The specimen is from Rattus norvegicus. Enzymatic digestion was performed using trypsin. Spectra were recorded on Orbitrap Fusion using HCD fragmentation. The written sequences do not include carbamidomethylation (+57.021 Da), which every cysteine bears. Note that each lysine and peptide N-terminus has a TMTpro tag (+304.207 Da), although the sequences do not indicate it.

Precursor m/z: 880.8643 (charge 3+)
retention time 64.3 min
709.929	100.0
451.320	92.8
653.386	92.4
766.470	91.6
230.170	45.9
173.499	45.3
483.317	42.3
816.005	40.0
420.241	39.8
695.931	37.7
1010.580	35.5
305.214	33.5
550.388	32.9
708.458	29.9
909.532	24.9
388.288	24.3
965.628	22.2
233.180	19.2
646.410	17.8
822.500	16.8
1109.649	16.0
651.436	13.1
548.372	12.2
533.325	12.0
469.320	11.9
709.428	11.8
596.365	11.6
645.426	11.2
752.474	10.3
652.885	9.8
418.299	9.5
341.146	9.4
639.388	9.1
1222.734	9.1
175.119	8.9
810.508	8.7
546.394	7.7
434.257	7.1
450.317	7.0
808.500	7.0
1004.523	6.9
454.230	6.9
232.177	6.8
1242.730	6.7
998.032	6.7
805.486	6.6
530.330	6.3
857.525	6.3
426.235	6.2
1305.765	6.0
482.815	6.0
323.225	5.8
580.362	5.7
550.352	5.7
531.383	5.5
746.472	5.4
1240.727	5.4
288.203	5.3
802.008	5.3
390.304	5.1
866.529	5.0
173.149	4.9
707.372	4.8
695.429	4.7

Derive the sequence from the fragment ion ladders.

The precursor at m/z 880.8643, charge 3+, has a neutral mass of 2639.571 Da.

y series, C-terminal end first, starting from the mass of water plus a proton (19.018):
y1 451.320: +432.302 = K(+304.21)
y2 550.388: +99.068 = V
y3 651.436: +101.048 = T
y4 708.458: +57.022 = G
y5 822.500: +114.042 = N
y6 909.532: +87.032 = S
y7 1010.580: +101.048 = T
y8 1109.649: +99.069 = V
y9 1222.734: +113.085 = L/I
Intact peptide (MH+) less the final y ion: 1417.84 = a gap (residues unknown)

b series | from N-terminus | start H+ (1.007):
b1 420.241: +419.234 = D with the terminal +304.21
b2 533.325: +113.084 = L/I
b3 965.628: +432.303 = K(+304.21)
b? 1305.765: +340.137 = a gap (residues unknown)

b 1305.765 plus y 1222.734 differs from the neutral mass plus two protons by 113.09 = L/I

From these steps alone: DLK{340.137}LLVTSNGTVK. Leu and Ile weigh the same, so both are written L.

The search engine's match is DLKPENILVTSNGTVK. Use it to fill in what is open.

- PEN: calculated 340.138, observed 340.137
Peptide mass: 2639.568 Da (calculated).

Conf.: 99%
Annotation: 305.214 = cleaved tag | 341.146 = internal-PEN | 420.241 = b1 | 451.320 = y1 | 454.230 = internal-PENI | 483.317 = b3++ | 533.325 = b2 | 546.394 = internal-LK | 550.388 = y2 | 596.365 = b5++ | 651.436 = y3 | 653.386 = b6++ | 708.458 = y4 | 709.929 = b7++ | 766.470 = b8++ | 816.005 = b9++ | 822.500 = y5 | 857.525 = b10-H2O++ | 866.529 = b10++ | 909.532 = y6 | 965.628 = b3 | 1010.580 = y7 | 1109.649 = y8 | 1222.734 = y9 | 1305.765 = b6